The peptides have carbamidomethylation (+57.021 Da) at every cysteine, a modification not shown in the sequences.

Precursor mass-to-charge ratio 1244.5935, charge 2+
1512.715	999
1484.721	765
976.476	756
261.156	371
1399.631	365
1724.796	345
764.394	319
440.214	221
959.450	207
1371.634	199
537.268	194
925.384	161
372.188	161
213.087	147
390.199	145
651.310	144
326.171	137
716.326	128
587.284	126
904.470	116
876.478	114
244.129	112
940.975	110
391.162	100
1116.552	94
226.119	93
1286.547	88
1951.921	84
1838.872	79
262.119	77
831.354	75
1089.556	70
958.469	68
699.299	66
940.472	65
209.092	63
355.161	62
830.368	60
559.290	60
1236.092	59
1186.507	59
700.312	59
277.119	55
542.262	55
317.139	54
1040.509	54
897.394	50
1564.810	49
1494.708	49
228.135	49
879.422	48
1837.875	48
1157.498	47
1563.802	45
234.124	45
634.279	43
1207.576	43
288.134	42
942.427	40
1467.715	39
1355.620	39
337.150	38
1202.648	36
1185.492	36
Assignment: ASFSTDCRPYTLIPDLNFENK (99%)
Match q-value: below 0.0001; From protein: Secretion system C-terminal sorting domain-containing protein (Fjoh_1188, A5FKP5); Observed mass: 2487.172 Da
Matched peaks: 213.087 is int PD, 228.135 is int LN, 234.124 is int NF-CO, 244.129 is y2-NH3, 261.156 is y2, 262.119 is int NF, 277.119 is int FE, 288.134 is b3-H2O, 317.139 is int CR, 326.171 is int IPD, 372.188 is y3-H2O, 390.199 is y3, 391.162 is int NFE, 440.214 is int PDLN, 537.268 is y4, 587.284 is int PDLNF, 634.279 is y5-NH3, 651.310 is y5, 716.326 is int PDLNFE, 764.394 is y6, 879.422 is y7, 897.394 is a8, 925.384 is b8, 940.472 is y15^2, 940.975 is y15^2 iso1, 958.469 is y8-H2O, 959.450 is y8-NH3, 976.476 is y8, 1089.556 is y9, 1157.498 is a10, 1185.492 is b10, 1202.648 is y10, 1236.092 is precursor-NH3^2, 1286.547 is b11, 1371.634 is a12, 1399.631 is b12, 1484.721 is a13, 1494.708 is b13-H2O, 1512.715 is b13, 1563.802 is y13, 1564.810 is y13 iso1, 1724.796 is b15, 1837.875 is b16, 1838.872 is b16 iso1, 1951.921 is b17

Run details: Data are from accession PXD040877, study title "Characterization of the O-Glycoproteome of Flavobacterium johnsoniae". Organism(s): Flavobacterium johnsoniae UW101. Recorded for this sample: strain: UW101; extract: SDS-PAGE gel bands, trypsin digest. Protease: trypsin. MS/MS acquired on Orbitrap Fusion Lumos.